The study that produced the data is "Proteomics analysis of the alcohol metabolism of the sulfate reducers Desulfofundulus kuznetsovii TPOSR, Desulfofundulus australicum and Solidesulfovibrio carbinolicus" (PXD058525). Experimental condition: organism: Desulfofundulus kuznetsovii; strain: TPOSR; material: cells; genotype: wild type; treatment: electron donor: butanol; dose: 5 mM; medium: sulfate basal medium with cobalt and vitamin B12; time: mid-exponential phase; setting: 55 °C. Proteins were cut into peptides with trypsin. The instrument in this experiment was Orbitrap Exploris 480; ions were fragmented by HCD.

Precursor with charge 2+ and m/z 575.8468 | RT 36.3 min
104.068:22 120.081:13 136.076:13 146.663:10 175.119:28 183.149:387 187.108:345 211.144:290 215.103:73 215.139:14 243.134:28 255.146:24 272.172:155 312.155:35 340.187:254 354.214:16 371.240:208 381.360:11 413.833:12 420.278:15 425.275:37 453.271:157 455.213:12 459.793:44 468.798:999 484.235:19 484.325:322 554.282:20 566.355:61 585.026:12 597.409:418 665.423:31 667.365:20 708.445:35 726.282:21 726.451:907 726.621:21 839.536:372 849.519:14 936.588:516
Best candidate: DVPLELIVPR
Probability correct: 99%
Close rivals: none
Modifications: none
Molecular formula: C53H91N13O15
Precursor error: +2.9 ppm
Matched intensity: 96%
Cleavages seen: 8 of 9
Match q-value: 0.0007
Protein match: DRTGG domain-containing protein (SAMN02745219_01242, A0A1M6EMC6)
Protein positions: 62-71
Neutral mass: 1149.679 Da
Specificity: one end was not made by the enzyme
Stretches of unproven order: D1-V2
Peak labels:
- y1, 175.119
- int PL-CO, 183.149
- a2, 187.108
- int PL, 211.144
- b2, 215.103
- int LE-CO, 215.139
- int LE, 243.134
- y2-NH3, 255.146
- y2, 272.172
- b3, 312.155
- int PLE, 340.187
- y3-NH3, 354.214
- y3, 371.240
- int PLEL, 453.271
- y8-H2O^2, 459.793
- y8^2, 468.798
- y4, 484.325
- b5, 554.282
- int PLELI, 566.355
- y5, 597.409
- int PLELIV, 665.423
- b6, 667.365
- y6-H2O, 708.445
- y6, 726.451
- y7, 839.536
- y8, 936.588